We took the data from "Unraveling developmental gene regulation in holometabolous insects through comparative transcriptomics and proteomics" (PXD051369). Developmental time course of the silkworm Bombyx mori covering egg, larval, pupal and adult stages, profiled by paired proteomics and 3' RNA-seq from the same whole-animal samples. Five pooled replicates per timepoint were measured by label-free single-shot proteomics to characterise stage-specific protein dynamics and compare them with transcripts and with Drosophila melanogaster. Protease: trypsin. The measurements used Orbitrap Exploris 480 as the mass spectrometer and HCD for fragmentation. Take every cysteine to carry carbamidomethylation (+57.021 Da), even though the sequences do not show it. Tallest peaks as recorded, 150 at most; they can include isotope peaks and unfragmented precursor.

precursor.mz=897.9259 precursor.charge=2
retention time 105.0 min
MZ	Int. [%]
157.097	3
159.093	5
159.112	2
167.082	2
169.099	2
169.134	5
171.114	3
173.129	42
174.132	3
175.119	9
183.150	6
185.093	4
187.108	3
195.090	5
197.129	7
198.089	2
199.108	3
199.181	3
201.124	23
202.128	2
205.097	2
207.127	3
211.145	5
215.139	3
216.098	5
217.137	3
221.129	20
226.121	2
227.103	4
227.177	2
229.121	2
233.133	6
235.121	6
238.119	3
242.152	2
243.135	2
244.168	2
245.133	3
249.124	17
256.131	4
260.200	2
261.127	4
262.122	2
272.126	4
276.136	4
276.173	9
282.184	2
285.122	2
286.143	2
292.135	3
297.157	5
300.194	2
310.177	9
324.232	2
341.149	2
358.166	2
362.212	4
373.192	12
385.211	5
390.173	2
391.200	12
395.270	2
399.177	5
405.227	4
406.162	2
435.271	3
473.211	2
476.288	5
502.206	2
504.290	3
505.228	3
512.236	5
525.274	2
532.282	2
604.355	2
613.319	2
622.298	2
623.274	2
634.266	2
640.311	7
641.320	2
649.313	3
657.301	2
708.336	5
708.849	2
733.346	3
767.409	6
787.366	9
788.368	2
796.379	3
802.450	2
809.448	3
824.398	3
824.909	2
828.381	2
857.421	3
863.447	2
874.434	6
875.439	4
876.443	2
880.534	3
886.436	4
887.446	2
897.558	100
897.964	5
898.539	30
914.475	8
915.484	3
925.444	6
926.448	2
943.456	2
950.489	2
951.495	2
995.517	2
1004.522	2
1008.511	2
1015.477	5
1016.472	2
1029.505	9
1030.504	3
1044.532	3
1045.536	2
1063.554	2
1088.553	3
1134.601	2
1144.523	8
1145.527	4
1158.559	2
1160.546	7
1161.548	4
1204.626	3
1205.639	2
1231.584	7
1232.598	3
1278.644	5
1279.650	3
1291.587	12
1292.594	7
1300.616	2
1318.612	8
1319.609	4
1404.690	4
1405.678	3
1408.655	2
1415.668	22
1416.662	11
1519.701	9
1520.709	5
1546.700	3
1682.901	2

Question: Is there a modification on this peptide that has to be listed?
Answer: No.

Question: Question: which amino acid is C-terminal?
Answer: K, that is, lysine.

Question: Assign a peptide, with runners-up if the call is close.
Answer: FKDIFEEVFQSDYK [90%]

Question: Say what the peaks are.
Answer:
| m/z | ion |
|---|---|
| 391.20 | b3+ |
| 1291.59 | y10+ |
| 373.19 | b3-H2O+ |
| 310.18 | y2+ |
| 1519.70 | y12+ |
| 787.37 | y6+ |
| 276.17 | b2+ |
| 1144.52 | y9+ |
| 1292.59 | y10+ isotope |
| 512.24 | y4+ |
| 476.29 | a4+ |
| 1520.71 | y12+ isotope |
| 1015.48 | y8+ |
| 886.44 | y7+ |
| 1145.53 | y9+ isotope |
| 1404.69 | y11+ |
| 504.29 | b4+ |
| 824.40 | y13++ |
| 505.23 | int(DIFE) |
| 1008.51 | b8+ |
| 406.16 | int(FEE) |
| 623.27 | y5-NH3+ |
| 788.37 | y6+ isotope |
| 1016.47 | y8+ isotope |
| 887.45 | y7+ isotope |

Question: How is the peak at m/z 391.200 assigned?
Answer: It is b3+ at m/z 391.200: the first 3 residues (FKD), charge 1+.

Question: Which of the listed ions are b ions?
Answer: b2, b3, b4 and b8.